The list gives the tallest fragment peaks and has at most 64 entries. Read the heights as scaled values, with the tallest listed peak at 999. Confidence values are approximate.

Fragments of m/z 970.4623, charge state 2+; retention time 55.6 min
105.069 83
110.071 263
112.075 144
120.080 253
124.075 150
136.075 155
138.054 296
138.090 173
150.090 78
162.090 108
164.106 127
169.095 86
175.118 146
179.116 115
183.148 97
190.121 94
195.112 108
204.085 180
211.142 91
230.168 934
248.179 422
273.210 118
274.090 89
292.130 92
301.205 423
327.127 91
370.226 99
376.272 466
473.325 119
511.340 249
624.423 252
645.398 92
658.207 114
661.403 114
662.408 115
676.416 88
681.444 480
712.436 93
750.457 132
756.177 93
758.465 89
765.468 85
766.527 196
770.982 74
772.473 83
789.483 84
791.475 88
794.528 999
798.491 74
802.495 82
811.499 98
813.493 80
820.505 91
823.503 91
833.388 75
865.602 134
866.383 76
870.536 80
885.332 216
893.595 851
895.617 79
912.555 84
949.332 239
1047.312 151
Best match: (+229.16)-APLLGLVPDNS(+79.97)M(+15.99)DC(+57.02)L 99%
Modified residues: a TMT 6/10/11-plex tag on the N-terminus, phosphorylation on S11, oxidation on M12 and carbamidomethylation on C14
Matched intensity: 45%
Bonds covered: 7 of 14
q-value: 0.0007
Protein match: Histone chaperone asf1b-A (asf1ba, Q6NYY4)
Location: 183-197
Peak identities: intact tag 230.168 | a1 273.210 | y2 292.130 | b1 301.205 | internal PDN 327.127 | b3 511.340 | b4 624.423 | b5 681.444 | a6 766.527 | b6 794.528 | a7 865.602 | b7 893.595 | y8-H3PO4 949.332 | y8 1047.312

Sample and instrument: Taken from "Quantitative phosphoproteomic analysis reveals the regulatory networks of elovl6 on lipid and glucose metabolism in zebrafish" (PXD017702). The sample material stems from Danio rerio. The sample: material: liver; extract: IMAC phosphopeptide enrichment; tmt mix: wild type and elovl6 knockout livers. Protease for the digest: trypsin. Instrument: Q Exactive Plus; fragmentation: HCD.